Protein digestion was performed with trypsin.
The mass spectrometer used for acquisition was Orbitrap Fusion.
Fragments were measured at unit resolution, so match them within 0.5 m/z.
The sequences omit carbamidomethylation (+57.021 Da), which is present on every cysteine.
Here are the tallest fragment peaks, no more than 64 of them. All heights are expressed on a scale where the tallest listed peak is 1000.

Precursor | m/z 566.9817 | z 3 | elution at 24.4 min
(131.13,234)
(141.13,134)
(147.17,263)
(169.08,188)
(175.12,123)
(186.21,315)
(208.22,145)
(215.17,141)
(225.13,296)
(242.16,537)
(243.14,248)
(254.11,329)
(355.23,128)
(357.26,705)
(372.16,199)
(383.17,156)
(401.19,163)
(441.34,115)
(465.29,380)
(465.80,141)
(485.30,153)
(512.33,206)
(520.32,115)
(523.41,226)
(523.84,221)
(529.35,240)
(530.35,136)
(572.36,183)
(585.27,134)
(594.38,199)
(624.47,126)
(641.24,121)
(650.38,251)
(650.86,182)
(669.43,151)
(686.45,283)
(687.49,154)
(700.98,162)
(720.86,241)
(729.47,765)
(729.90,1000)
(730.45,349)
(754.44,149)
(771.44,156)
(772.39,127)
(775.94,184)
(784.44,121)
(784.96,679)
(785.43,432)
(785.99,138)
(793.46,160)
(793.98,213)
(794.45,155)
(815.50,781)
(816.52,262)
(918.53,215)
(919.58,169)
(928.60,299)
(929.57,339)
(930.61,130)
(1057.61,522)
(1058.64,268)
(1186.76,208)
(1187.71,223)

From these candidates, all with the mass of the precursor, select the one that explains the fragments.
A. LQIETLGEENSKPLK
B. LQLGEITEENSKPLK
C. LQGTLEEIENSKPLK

Answer: C

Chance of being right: 99%
Annotated peaks: y7 at 815.50, y13²⁺ at 729.47, y3 at 357.26, b2 at 242.16, y9 at 1057.61, y8 at 928.60, b2-NH3 at 225.13, y6 at 686.45, y9 13C at 1058.64, y1 at 147.17, y7 13C at 816.52, y11²⁺ at 650.38, y9²⁺ or y14³⁺ at 529.35, y10 at 1186.76, y5 at 572.36, y12²⁺ at 700.98, y14²⁺ at 793.46, b4-NH3 at 383.17, b7 at 771.44, y6 13C at 687.49, y4 or a5 at 485.30, y6-NH3 at 669.43